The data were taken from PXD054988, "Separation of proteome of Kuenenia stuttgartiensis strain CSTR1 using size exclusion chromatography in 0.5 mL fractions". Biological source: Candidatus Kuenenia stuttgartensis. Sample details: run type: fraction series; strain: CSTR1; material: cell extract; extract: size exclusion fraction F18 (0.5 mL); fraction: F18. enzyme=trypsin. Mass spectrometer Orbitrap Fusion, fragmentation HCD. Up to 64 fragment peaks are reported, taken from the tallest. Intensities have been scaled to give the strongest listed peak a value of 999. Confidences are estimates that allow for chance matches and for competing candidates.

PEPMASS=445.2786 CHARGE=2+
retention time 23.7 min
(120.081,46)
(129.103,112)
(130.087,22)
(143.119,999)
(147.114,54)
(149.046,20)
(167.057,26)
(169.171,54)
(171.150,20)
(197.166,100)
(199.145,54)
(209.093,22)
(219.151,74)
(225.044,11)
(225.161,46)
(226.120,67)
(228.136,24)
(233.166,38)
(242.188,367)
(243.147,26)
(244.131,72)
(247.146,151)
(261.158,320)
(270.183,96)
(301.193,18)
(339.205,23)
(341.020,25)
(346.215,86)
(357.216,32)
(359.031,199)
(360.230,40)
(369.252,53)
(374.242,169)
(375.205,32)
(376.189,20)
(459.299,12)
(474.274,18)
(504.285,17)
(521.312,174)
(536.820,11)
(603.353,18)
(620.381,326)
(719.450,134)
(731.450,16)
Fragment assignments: 120.081 Imm-F, 129.103 y1-18, 130.087 y1-17, 143.119 a1, 147.114 y1, 171.150 internal-VV-28, 199.145 internal-VV, 219.151 internal-VF-28, 228.136 internal-LN, 242.188 a2, 243.147 y2-18, 244.131 y2-17, 247.146 internal-VF, 261.158 y2, 270.183 b2, 346.215 internal-VVF, 357.216 y3-17, 360.230 y6^2+, 369.252 b3, 374.242 y3, 375.205 internal-FLN, 459.299 internal-VVFL, 474.274 internal-VFLN, 504.285 y4-17, 521.312 y4, 603.353 y5-17, 620.381 y5, 719.450 y6
Ranking:
1) [Carbamidomethyl]-IVVFLNK (prob. 0.90)
Modified residues: carbamidomethylation on the N-terminus
Error: -0.7 ppm
Share of listed intensity explained: 84%
Cleavages seen: 6 of 6
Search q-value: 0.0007
Observed mass: 888.543 Da